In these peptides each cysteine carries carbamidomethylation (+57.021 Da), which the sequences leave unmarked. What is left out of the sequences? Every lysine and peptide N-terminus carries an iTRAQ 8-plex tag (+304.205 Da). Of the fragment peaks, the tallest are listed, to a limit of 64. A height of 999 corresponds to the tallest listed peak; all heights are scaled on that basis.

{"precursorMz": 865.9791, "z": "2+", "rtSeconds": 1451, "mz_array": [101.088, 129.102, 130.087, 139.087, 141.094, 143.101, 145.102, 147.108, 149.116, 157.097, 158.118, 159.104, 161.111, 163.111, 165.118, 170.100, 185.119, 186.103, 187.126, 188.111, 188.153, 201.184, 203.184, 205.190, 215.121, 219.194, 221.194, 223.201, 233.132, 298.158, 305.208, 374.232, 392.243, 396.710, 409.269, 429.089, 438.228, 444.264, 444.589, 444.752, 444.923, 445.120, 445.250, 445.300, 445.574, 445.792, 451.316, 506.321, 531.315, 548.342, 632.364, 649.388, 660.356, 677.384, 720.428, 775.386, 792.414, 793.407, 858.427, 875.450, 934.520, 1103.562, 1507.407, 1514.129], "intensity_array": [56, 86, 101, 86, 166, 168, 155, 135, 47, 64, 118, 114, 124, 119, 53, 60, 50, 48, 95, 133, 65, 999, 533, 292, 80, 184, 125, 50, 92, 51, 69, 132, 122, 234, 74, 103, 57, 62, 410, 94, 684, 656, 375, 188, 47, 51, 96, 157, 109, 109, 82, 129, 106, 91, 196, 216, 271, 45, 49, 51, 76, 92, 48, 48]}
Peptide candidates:
* SREDM(ox)IDIK | 0.99
Modifications: oxidation on M5
Error: -3.3 ppm
Observed mass: 1729.944 Da
Residues whose order the peaks leave open: M5-I8
Peak annotations: {"cleaved tag": 305.208, "b1": 392.243, "b4^2+": 396.710, "y1": 451.316, "b2-NH3": 531.315, "b2": 548.342, "a3": 649.388, "b3-NH3": 660.356, "b3": 677.384, "b4-NH3": 775.386, "b4": 792.414, "b4 iso1": 793.407, "b5-CH4SO": 875.450, "b7-CH4SO": 1103.562}

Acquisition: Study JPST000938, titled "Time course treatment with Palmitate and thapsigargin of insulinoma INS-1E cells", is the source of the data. The sample was sourced from Rattus rattus. Recorded for this sample: material: INS-1E insulinoma cells; strain: INS-1E. Cleaved with trypsin. These are HCD spectra acquired on LTQ Orbitrap Velos.